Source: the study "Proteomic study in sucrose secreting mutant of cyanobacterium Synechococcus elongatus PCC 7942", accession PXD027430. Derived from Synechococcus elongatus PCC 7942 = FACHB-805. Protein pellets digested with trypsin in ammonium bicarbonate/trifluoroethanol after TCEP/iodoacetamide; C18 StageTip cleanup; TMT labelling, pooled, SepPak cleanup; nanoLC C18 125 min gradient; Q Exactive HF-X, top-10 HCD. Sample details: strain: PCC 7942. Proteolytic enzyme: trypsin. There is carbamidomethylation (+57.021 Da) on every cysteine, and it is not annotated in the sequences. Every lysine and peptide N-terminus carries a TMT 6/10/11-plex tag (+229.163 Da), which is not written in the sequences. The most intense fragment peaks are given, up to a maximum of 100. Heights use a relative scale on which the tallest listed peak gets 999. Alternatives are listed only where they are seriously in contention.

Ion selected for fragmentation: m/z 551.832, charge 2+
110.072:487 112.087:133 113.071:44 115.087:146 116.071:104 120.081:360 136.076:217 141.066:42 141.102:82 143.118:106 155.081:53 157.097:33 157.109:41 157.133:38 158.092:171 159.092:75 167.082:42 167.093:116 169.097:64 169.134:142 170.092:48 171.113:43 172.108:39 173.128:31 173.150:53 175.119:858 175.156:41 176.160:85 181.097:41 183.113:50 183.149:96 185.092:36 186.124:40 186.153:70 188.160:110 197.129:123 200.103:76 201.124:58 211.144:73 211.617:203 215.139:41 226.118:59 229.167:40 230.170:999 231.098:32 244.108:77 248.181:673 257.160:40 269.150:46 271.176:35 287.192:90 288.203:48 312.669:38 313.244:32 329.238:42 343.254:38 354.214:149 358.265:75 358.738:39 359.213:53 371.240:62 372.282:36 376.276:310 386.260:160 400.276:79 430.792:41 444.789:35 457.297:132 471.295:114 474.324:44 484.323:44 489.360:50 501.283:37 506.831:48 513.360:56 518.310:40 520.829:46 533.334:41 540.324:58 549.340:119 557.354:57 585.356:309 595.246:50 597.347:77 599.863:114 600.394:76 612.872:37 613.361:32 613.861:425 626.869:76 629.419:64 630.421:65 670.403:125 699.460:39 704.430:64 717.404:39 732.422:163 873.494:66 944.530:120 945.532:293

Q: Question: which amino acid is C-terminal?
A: It is arginine (R).

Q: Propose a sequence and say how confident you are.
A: GVAQFPVR
Confidence: confident

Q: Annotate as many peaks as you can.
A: 230.170 = intact tag, 175.119 = y1, 120.081 = immonium F, 585.356 = b4, 158.092 = y1-NH3, 732.422 = b5, 386.260 = b2, 354.214 = y3-NH3, 112.087 = immonium R-NH3, 457.297 = b3, 287.192 = b1, 358.265 = a2, 704.430 = a5, 371.240 = y3, 157.109 = y1-H2O, 518.310 = y4, 257.160 = y2-NH3, 717.404 = y6, 501.283 = y4-NH3

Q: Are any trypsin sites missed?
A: Missed cleavages: none.